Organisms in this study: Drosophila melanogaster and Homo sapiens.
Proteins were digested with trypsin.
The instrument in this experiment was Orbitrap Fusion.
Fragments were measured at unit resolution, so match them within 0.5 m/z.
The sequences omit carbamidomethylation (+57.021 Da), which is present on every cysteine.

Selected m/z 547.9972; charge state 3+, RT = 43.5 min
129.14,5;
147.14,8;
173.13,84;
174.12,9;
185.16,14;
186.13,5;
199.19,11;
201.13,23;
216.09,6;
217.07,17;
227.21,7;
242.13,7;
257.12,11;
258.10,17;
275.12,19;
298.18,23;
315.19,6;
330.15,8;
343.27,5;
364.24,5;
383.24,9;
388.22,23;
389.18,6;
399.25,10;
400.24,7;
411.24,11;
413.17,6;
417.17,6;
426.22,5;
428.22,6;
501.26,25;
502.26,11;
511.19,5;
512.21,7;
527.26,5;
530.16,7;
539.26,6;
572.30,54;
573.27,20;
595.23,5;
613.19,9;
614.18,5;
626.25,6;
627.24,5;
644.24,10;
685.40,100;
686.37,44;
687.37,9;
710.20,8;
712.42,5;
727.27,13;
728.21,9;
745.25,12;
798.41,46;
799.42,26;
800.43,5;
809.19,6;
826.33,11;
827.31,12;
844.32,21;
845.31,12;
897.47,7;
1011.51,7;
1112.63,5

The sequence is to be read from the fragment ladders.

The precursor's neutral mass is 1640.970 Da, given m/z 547.9972 and charge 3+.

y series, read from the C-terminus, beginning at water plus a proton (19.018):
y1 147.14: +128.12 = K/Q
y2 275.12: +127.98 = K/Q
y3 388.22: +113.10 = L/I
y4 501.26: +113.04 = L/I
y5 572.30: +71.04 = A
y6 685.40: +113.10 = L/I
y7 798.41: +113.01 = L/I
y8 897.47: +99.06 = V
y9 1011.51: +114.04 = N
y10 1112.63: +101.12 = T
Delta (MH+ - last y): 529.35 = an unread stretch

Stepping through the b ions from the N-terminus, beginning from a proton (1.007):
b2 201.13: +200.12 = a gap (could be A + E, or L/I + S, or T + V, in either order)
b4 417.17: +216.04 = a gap (could be D + T, or E + S, in either order)
b5 530.16: +112.99 = L/I
b7 745.25: +215.09 = a gap (could be K/Q + S, or N + T, in either order)
b8 844.32: +99.07 = V

From these steps alone: <gap 200.12><gap 216.04>LTNVLLALL(K/Q)(K/Q). L is written for L/I.

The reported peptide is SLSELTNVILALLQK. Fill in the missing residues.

200.12 Da is SL, whose residues add up to 200.116.
216.04 Da is SE, whose residues add up to 216.075.
Whole peptide: calculated 1640.971 Da, measured 1640.970.

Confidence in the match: confident
Ion assignments: 147.14 -> y1, 173.13 -> a2, 201.13 -> b2, 257.12 -> y2-H2O, 258.10 -> y2-NH3, 275.12 -> y2, 343.27 -> y6^2, 364.24 -> b7-H2O^2, 388.22 -> y3, 417.17 -> b4, 501.26 -> y4, 512.21 -> b5-H2O, 530.16 -> b5, 572.30 -> y5, 573.27 -> y5 isotope, 613.19 -> y11^2 or b6-H2O, 685.40 -> y6, 686.37 -> y6 isotope, 712.42 -> y13-H2O^2, 727.27 -> b7-H2O, 745.25 -> b7, 798.41 -> y7, 799.42 -> y7 isotope, 826.33 -> b8-H2O, 827.31 -> b8-NH3, 844.32 -> b8, 845.31 -> b8 isotope, 897.47 -> y8, 1011.51 -> y9, 1112.63 -> y10